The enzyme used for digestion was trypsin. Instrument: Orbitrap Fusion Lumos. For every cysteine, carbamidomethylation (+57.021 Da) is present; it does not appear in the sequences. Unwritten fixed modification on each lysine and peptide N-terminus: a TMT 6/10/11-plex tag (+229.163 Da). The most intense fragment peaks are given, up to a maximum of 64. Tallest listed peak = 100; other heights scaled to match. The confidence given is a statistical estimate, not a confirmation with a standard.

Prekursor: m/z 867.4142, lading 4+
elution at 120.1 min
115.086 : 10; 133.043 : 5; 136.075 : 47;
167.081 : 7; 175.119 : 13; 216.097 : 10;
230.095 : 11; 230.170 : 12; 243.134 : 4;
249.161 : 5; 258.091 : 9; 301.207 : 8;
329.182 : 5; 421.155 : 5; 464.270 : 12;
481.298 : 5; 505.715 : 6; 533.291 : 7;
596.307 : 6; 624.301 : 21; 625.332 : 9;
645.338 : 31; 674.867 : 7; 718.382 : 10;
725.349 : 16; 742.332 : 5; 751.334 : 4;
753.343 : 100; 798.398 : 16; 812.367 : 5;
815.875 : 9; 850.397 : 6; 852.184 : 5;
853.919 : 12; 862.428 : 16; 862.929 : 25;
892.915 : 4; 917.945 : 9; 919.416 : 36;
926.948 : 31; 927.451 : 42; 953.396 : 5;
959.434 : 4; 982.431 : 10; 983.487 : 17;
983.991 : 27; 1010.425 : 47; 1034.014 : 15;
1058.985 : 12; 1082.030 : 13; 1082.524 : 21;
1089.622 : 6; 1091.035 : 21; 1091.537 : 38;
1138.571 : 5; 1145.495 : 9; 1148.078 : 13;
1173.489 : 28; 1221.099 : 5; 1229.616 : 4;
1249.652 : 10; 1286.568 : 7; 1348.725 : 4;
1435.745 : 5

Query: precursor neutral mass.
3465.628 Da [(m/z − 1.00728) × 4].

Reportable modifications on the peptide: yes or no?
No.

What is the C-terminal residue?
R (arginine).

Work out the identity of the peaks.
y1 at 175.119, y5 at 645.338, y7 at 1089.622, y8 at 1249.652, y8++ at 625.332, y9 at 1348.725, y9++ at 674.867, y10 at 1435.745, y10++ at 718.382, y11++ at 798.398, y12++ at 862.428, y13++ at 926.948, y14++ at 983.487, y15++ at 1034.014, y16++ at 1091.035, b1 at 301.207, b2 at 464.270, b3 at 624.301, b4 at 753.343, b5 at 850.397, b6 at 1010.425, b7 at 1173.489, b8 at 1286.568, y12-NH3++ at 853.919, y13-H2O++ at 917.945, y16-H2O++ at 1082.030, y16-NH3++ at 1082.524, y17-H2O++ at 1138.571, a3 at 596.307, a4 at 725.349, a6 at 982.431, a7 at 1145.495, internal NT at 216.097, internal PC-CO at 230.095, internal LE at 243.134, internal PC at 258.091, internal INT at 329.182, internal PCY at 421.155, Imm-C(cam) at 133.043, Imm-Y at 136.075, whole tag at 230.170, y12++ iso1 at 862.929, y13++ iso1 at 927.451, y14++ iso1 at 983.991, y16++ iso1 at 1091.537

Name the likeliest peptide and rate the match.
AYCEPCYINTLEQCSVCSKPIMER (99%)

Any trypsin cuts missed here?
No site was missed.

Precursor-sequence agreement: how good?
Calculated m/z: 867.4139; error: +0.3 ppm.